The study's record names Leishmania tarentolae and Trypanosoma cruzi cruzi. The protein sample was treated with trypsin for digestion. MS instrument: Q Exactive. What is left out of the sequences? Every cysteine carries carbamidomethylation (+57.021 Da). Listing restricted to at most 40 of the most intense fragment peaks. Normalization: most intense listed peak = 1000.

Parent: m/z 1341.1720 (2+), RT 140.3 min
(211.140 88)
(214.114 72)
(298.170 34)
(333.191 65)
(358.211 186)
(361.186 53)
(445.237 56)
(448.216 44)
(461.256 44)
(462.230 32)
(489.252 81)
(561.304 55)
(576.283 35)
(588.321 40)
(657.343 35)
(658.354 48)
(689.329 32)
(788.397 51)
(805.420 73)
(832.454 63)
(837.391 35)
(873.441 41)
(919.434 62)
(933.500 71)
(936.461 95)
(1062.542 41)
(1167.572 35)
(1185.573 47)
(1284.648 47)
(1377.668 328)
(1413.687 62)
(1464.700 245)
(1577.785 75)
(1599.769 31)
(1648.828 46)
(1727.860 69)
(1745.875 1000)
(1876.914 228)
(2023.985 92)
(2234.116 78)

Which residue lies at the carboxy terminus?
The residue is lysine (K).

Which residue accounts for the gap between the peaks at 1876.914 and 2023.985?
A difference of 147.071 is observed; it matches phenylalanine (F), residue mass 147.068.

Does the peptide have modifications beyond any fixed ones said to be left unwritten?
No, there is none to report.

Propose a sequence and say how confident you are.
VNFSPLFMPALSPSMETGTIVEWK (99%)

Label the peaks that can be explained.
333.191 (y2); 462.230 (y3); 561.304 (y4); 832.454 (y7); 933.500 (y8); 1062.542 (y9); 1377.668 (y12); 1464.700 (y13); 1577.785 (y14); 1648.828 (y15); 1745.875 (y16); 873.441 (y16++); 1876.914 (y17); 2023.985 (y18); 2234.116 (y20); 361.186 (b3); 448.216 (b4); 658.354 (b6); 805.420 (b7); 936.461 (b8); 1727.860 (y16-H2O); 788.397 (b7-NH3); 919.434 (b8-NH3); 358.211 (internal-PLF); 489.252 (internal-PLFM); 657.343 (internal-PLFMPA)

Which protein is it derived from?
Putative dihydrolipoamide acetyltransferase (C4B63_58g142, A0A2V2UZU4, Trypanosoma cruzi), residues 9 to 32; number of other genes with the same peptide: 3.

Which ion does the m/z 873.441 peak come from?
m/z 873.441, ion y16++, the last 16 residues (PALSPSMETGTIVEWK), charge 2+.